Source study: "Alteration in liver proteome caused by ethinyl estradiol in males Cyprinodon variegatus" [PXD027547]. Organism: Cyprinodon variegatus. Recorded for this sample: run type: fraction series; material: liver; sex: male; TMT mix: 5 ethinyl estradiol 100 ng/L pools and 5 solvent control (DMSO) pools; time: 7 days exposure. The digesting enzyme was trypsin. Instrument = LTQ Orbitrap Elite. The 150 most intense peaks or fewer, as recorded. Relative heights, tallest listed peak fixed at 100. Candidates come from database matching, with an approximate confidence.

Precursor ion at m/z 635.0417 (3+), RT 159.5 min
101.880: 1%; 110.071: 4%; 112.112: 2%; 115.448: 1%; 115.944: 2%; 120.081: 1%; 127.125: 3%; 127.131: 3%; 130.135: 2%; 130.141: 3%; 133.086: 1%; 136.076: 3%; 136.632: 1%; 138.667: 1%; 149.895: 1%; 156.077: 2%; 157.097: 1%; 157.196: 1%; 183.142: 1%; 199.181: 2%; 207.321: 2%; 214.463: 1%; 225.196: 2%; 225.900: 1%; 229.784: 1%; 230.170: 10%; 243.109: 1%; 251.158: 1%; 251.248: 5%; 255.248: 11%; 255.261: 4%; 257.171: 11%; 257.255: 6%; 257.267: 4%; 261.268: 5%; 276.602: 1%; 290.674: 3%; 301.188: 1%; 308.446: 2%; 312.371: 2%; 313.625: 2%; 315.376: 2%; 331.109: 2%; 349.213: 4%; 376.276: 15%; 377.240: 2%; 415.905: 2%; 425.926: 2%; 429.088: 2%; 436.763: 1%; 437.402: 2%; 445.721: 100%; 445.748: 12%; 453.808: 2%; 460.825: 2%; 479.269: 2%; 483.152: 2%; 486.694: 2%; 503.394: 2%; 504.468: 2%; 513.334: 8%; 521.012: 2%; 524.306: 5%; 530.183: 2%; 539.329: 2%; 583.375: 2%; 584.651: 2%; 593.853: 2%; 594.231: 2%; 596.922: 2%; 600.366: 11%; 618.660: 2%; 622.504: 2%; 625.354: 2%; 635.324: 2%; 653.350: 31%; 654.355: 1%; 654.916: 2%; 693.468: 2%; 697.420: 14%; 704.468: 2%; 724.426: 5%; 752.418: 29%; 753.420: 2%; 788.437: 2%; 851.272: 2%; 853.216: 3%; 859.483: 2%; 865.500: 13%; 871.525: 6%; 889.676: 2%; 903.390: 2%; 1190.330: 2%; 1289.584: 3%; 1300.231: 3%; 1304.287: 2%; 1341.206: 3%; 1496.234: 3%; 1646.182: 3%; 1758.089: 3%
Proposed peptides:
1. [TMT6plex]-FFEVILIDPSHK[TMT6plex] (0.99)
Modifications: a TMT 6/10/11-plex tag on the N-terminus and a TMT 6/10/11-plex tag on K12
Share of listed intensity explained: 39%
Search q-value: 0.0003
Source protein: Ribosomal protein L15 (A0A3Q2CWI5)
Neutral mass: 1902.103 Da
Residues whose order the peaks leave open: L6-D8
Ions assigned:
  110.071 Imm-H
  120.081 Imm-F
  127.125 reporter
  127.131 reporter
  130.135 reporter
  130.141 reporter
  230.170 cleaved tag
  257.171 y2^2
  349.213 y4^2
  376.276 y1
  377.240 b1
  513.334 y2
  524.306 b2
  600.366 y3
  625.354 a3
  653.350 b3
  654.355 b3 M+1
  697.420 y4
  724.426 a4
  752.418 b4
  753.420 b4 M+1
  865.500 b5